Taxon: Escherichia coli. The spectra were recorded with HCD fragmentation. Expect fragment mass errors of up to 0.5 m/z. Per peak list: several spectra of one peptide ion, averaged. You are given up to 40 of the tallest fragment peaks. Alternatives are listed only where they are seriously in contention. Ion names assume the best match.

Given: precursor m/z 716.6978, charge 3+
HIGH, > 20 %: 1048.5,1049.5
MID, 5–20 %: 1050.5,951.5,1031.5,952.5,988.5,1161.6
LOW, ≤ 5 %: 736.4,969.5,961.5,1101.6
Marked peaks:
1048.5 y_9
1049.5 y_9 isotope
951.5 y_8
1031.5 y_9-NH3
952.5 y_8 isotope
1161.6 y_10
969.5 b_9-H2O
961.5 y_17^2
Interpretation: ILASQSMQQLPTDMQSTLR (prob. 0.60)